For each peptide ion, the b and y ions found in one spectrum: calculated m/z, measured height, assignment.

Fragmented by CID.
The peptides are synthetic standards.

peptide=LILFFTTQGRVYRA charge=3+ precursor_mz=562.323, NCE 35
227.175 [9] "b2",
340.259 [3] "b3",
361.209 [7] "y6++",
425.238 [2] "y7++",
475.762 [4] "y8++",
487.328 [10] "b4",
508.288 [1] "y4",
526.286 [6] "y9++",
599.820 [14] "y10++",
634.396 [1] "b5",
664.389 [2] "y5",
673.354 [18] "y11++",
721.410 [17] "y6",
729.896 [100] "y12++",
735.444 [2] "b6",
786.438 [2] "y13++",
798.456 [3] "b13++",
964.550 [2] "b8"

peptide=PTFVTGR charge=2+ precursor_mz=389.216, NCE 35
175.119 [4] "y1",
199.108 [29] "b2",
232.140 [4] "y2",
290.166 [2] "y5++",
333.188 [20] "y3",
340.690 [2] "y6++",
346.176 [9] "b3",
432.257 [30] "y4",
445.245 [6] "b4",
546.292 [2] "b5",
579.325 [100] "y5",
680.373 [25] "y6"

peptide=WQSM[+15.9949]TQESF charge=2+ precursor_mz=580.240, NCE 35
166.086 [15] "y1",
253.118 [62] "y2",
315.145 [5] "b2",
382.161 [62] "y3",
402.177 [8] "b3",
510.219 [38] "y4",
549.213 [51] "b4",
611.267 [31] "y5",
650.260 [38] "b5",
758.303 [10] "y6",
778.319 [100] "b6",
845.335 [5] "y7",
907.361 [100] "b7",
994.393 [74] "b8"

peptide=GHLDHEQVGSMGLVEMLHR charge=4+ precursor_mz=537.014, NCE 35
175.119 [6] "y1",
195.088 [12] "b2",
213.135 [2] "y3++",
229.120 [4] "y5+++",
278.655 [5] "y4++",
280.632 [2] "b5++",
308.172 [6] "b3",
312.178 [18] "y2",
325.154 [2] "b9+++",
343.176 [10] "y5++",
345.154 [11] "b6++",
354.165 [2] "b10+++",
362.525 [1] "y9+++",
391.535 [6] "y10+++",
392.710 [27] "y6++",
409.183 [29] "b7++",
416.852 [6] "b12+++",
423.199 [5] "b4",
425.262 [32] "y3",
443.565 [2] "y12+++",
449.252 [7] "y7++",
454.547 [2] "b13+++",
458.717 [25] "b8++",
477.763 [10] "y8++",
486.251 [4] "y13+++",
487.228 [14] "b9++",
530.744 [1] "b10++",
543.283 [4] "y9++",
556.302 [38] "y4",
560.258 [14] "b5",
574.952 [19] "y15+++",
586.799 [5] "y10++",
596.264 [4] "b11++",
611.959 [2] "b17+++",
613.294 [29] "y16+++",
615.310 [71] "y11++",
624.775 [68] "b12++",
650.989 [69] "y17+++",
657.645 [13] "b18+++",
664.844 [39] "y12++",
681.317 [100] "b13++",
685.345 [67] "y5",
689.300 [7] "b6",
696.675 [4] "y18+++",
728.874 [8] "y13++",
730.851 [31] "b14++",
784.413 [18] "y6",
793.395 [5] "y14++",
795.372 [32] "b15++",
817.359 [5] "b7",
860.893 [5] "b16++",
861.924 [7] "y15++",
897.497 [1] "y7",
916.427 [2] "b8",
917.435 [5] "b17++",
954.519 [2] "y8",
975.980 [1] "y17++",
1248.543 [1] "b12"

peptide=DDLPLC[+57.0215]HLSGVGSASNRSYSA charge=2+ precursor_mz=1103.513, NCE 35
583.283 [2] "y5",
621.789 [2] "y13++",
697.326 [2] "y6",
714.313 [1] "b6",
784.358 [5] "y7",
826.876 [6] "y16++",
851.372 [5] "b7",
855.396 [4] "y8",
883.418 [2] "y17++",
890.426 [3] "b17++",
931.944 [34] "y18++",
933.942 [2] "b18++",
942.428 [4] "y9",
964.456 [9] "b8",
988.486 [100] "y19++",
999.449 [22] "y10",
1015.473 [7] "b19++",
1046.000 [13] "y20++",
1051.488 [4] "b9",
1058.990 [8] "b20++",
1155.539 [11] "y12",
1207.578 [9] "b11",
1242.571 [21] "y13",
1264.599 [2] "b12",
1355.655 [10] "y14",
1422.668 [2] "b14",
1492.714 [9] "y15",
1652.745 [3] "y16"

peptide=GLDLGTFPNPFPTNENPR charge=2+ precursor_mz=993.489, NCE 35
386.215 [2] "y3",
515.257 [1] "y4",
557.293 [2] "b6",
629.300 [2] "y5",
641.812 [5] "y11++",
704.361 [16] "b7",
715.347 [9] "y12++",
730.348 [2] "y6",
765.870 [2] "y13++",
794.381 [4] "y14++",
827.401 [51] "y7",
850.923 [9] "y15++",
908.437 [4] "y16++",
915.457 [8] "b9",
964.979 [2] "y17++",
974.469 [3] "y8",
1071.522 [33] "y9",
1159.578 [16] "b11",
1185.565 [5] "y10",
1282.617 [100] "y11",
1429.686 [12] "y12",
1471.722 [2] "b14",
1530.734 [2] "y13",
1587.755 [3] "y14",
1600.764 [3] "b15",
1714.807 [4] "b16"

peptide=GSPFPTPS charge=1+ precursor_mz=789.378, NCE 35
389.182 [4] "b4",
401.203 [69] "y4",
486.235 [2] "b5",
548.271 [2] "y5",
587.282 [55] "b6",
645.324 [100] "y6",
684.335 [2] "b7"

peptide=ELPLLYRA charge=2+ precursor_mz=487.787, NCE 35
243.134 [8] "b2",
246.156 [8] "y2",
261.655 [8] "y4++",
340.187 [7] "b3",
366.724 [69] "y6++",
409.219 [31] "y3",
443.263 [100] "b7++",
453.271 [3] "b4",
522.303 [7] "y4",
566.355 [5] "b5",
635.388 [3] "y5",
732.440 [19] "y6",
885.519 [1] "b7"